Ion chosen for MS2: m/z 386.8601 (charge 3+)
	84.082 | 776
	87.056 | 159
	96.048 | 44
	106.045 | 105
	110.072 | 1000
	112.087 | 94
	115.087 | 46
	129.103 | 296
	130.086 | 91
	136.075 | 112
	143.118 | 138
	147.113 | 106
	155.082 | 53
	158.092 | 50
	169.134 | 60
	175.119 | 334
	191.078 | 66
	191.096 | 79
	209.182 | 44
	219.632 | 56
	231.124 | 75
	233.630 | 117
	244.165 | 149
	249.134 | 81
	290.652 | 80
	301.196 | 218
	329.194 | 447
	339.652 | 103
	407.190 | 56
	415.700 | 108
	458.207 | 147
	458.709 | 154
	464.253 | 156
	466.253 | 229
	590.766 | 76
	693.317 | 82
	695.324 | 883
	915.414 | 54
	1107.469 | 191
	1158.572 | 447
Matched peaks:
| m/z | ion |
|---|---|
| 84.082 | K-NH3 immonium |
| 87.056 | N immonium |
| 110.072 | H immonium |
| 112.087 | R-NH3 immonium |
| 129.103 | y(1)-H2O+ |
| 130.086 | y(1)-NH3+ |
| 136.075 | Y immonium |
| 147.113 | y(1)+ |
| 155.082 | int. GP |
| 233.630 | b(4)++ |
| 244.165 | y(2)+ |
| 290.652 | b(5)++ |
| 301.196 | a(3)+ |
| 329.194 | b(3)+ |
| 339.652 | b(6)-NH3++ |
| 415.700 | y(7)++ |
| 458.207 | b(8)++ |
| 458.709 | b(8)++ 13C |
| 464.253 | y(4)+ |
| 466.253 | b(4)+ |
| 693.317 | y(6)+ |
| 695.324 | b(6)+ |
| 915.414 | b(8)+ |
| 1158.572 | prec+ |
ID: RTAHNDYGPK - firm
Molecular formula: C49H75N17O16
Monoisotopic mass: 1157.5578 Da
Share of listed intensity explained: 80%
Bonds covered: 6 of 9
Measured neutral mass: 1157.558 Da
Stretches of unproven order: R1-A3, Y7-G8

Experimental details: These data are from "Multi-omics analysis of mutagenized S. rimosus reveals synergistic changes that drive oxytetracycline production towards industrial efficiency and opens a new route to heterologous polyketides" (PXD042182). Sample from Streptomyces rimosus subsp. rimosus. Conditions of this sample: material: cells. Proteolytic enzyme: trypsin. The mass spectrometer used for acquisition was Q Exactive HF. The software merged each recognised isotope cluster into one peak at charge 1.